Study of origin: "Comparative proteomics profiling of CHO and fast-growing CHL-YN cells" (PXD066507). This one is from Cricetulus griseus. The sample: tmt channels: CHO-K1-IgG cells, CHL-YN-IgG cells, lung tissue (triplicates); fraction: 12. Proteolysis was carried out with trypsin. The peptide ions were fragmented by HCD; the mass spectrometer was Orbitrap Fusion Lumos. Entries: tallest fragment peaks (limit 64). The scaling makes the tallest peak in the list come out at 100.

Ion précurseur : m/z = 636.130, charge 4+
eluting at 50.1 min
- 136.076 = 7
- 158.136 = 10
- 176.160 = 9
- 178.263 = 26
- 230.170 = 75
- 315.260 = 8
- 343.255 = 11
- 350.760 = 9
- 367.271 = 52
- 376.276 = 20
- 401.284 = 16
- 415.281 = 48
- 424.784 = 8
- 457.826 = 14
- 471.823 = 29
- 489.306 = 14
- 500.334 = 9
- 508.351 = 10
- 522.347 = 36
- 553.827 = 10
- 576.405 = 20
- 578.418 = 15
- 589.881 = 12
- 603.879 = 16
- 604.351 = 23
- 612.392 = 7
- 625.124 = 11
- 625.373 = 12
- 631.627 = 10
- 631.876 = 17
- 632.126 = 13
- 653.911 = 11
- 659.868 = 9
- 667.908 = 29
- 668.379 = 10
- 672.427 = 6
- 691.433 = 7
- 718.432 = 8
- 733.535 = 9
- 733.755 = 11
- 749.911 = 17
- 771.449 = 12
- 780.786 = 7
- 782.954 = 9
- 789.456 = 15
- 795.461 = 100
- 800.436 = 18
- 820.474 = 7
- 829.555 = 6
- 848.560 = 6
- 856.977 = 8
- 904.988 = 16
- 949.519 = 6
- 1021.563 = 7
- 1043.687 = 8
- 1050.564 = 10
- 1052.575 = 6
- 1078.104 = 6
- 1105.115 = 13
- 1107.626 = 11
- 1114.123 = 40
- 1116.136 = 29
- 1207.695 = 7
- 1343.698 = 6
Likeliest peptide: (tmt)-IK(tmt)ELTYQTEEDK(tmt)K(tmt)
Chance of being right: 0.99
Chemical formula: C103[13C]16H197N21[15N]4O34
Bond coverage: 12 of 12
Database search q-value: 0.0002
Organism: Cricetulus griseus
Observed mass: 2540.491 Da
Stretches of unproven order: none
Identified fragments: 376.28 -> y1; 733.54 -> y2; 367.27 -> y2^2; 848.56 -> y3; 424.78 -> y3^2; 489.31 -> y4^2; 553.83 -> y5^2; 1207.70 -> y6; 604.35 -> y6^2; 668.38 -> y7^2; 749.91 -> y8^2; 800.44 -> y9^2; 856.98 -> y10^2; 733.76 -> y12^3; 343.26 -> b1; 350.76 -> b2^2; 829.56 -> b3; 415.28 -> b3^2; 471.82 -> b4^2; 1043.69 -> b5; 522.35 -> b5^2; 603.88 -> b6^2; 667.91 -> b7^2; 718.43 -> b8^2; 782.95 -> b9^2; 904.99 -> b11^2; 659.87 -> y7-17^2; 315.26 -> a1; 631.63 -> precursor-18^4; 631.88 -> precursor-17^4; 136.08 -> immonium Y; 230.17 -> cleaved tag; 632.13 -> precursor-17^4 13C